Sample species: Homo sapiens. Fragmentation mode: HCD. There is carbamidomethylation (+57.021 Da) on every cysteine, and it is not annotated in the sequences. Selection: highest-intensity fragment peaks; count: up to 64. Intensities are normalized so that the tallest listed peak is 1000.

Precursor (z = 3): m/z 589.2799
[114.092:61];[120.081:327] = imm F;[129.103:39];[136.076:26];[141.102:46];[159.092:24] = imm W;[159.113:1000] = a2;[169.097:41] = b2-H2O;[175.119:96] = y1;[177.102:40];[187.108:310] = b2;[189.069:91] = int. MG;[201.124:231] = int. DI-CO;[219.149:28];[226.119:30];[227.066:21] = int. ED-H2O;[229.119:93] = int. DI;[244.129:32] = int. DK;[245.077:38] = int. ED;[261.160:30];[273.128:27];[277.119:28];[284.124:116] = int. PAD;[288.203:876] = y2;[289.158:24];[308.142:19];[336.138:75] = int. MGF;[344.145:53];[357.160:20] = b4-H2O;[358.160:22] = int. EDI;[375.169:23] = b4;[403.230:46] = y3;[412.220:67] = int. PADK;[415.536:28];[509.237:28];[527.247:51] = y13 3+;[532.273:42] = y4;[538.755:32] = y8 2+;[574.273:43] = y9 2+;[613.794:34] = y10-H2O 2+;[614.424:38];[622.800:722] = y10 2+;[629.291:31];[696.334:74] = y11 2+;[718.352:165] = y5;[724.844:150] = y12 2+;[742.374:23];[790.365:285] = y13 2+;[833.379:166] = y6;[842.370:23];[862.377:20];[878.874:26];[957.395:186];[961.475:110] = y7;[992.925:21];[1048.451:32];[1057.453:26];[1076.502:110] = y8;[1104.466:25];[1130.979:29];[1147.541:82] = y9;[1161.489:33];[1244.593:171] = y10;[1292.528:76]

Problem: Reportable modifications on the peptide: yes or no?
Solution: No reportable modification.

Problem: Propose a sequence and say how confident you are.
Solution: SVMGFPADKDWEDIR
ID confidence: 0.99
Next best: none found